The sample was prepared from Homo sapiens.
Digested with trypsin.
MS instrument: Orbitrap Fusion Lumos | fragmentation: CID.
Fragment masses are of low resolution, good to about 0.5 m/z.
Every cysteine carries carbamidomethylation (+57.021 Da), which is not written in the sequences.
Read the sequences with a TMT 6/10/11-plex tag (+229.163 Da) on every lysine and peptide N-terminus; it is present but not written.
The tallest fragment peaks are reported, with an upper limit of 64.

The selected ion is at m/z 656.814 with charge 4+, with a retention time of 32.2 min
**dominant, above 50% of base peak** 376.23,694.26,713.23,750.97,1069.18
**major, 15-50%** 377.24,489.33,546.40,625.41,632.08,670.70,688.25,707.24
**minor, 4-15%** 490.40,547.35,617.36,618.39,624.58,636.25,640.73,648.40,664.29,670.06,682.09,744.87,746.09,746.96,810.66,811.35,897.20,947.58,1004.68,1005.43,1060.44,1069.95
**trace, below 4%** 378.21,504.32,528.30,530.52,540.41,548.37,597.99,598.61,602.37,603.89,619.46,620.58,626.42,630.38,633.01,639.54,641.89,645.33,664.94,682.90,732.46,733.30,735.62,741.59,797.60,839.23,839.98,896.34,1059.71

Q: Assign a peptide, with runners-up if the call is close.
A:
#1 DQGGYTMHQDQEGDTDAGLK - 99%

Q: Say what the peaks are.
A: 376.23 = y1+; 546.40 = y3+; 632.08 = y10++; 377.24 = y1+ 13C; 489.33 = y2+; 547.35 = y3+ 13C; 1005.43 = y8+; 810.66 = b12++; 617.36 = y4+; 896.34 = b14++; 528.30 = y3-H2O+; 732.46 = y5+

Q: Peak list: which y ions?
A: y1, y2, y3, y4, y5, y8 and y10.

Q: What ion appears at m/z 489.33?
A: You are looking at y2+ at m/z 489.33, which corresponds to the last 2 residues (LK), charge 1+.

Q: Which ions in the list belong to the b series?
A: b12 and b14.